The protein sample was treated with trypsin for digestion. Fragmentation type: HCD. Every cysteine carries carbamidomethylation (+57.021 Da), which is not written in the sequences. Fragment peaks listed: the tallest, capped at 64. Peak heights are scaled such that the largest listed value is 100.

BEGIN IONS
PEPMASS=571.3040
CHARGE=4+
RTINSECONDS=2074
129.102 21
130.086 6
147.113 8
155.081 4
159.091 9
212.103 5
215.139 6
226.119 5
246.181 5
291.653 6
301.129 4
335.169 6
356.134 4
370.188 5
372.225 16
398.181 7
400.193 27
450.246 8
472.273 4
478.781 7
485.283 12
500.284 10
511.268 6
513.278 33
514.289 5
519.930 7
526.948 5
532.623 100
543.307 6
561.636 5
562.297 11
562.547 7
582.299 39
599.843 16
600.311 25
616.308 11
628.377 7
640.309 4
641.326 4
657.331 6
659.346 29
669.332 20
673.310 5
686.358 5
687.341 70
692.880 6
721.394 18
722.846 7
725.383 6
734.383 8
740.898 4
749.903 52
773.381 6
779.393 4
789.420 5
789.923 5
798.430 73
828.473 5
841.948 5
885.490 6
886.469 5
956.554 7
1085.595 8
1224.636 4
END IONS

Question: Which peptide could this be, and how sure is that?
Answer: RGEGLSSPGGWLEAEKKGAPQK [near certain]

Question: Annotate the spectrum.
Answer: y15(3+) (532.623), y15(2+) (798.430), b7 (687.341), y14(2+) (749.903), b6-18 (582.299), b5 (513.278), a7 (659.346), b4 (400.193), b6 (600.311), y1-18 (129.102), b7-18 (669.332), y13(2+) (721.394), y11(2+) (599.843), y3 (372.225), a5 (485.283), y5 (500.284), imm(W) (159.091), y1 (147.113), y10 (1085.595), y9(2+) (478.781), y9 (956.554), internal-PGGW (398.181), y6 (628.377), b6-18(2+) (291.653), y12(2+) (692.880), internal-PGGWL (511.268), y1-17 (130.086), b7-18(2+) (335.169), internal-PQ (226.119), y16(2+) (841.948), y15-17(2+) (789.923), y15-18(2+) (789.420), y16(3+) (561.636), internal-PGG (212.103), internal-PGGWLE (640.309), internal-PG (155.081), internal-GGW (301.129), y14-18(2+) (740.898)

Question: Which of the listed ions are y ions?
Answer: y1, y3, y5, y6, y9, y10, y11, y12, y13, y14, y15 and y16.

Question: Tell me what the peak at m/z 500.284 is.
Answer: The peak at m/z 500.284 is y5: the last 5 residues (GAPQK), charge 1+.

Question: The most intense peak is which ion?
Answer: m/z 532.623 is y15(3+): the last 15 residues (PGGWLEAEKKGAPQK), charge 3+.

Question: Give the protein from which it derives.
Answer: Protein-lysine methyltransferase METTL21C (METTL21C, Q5VZV1), residues 14 to 35.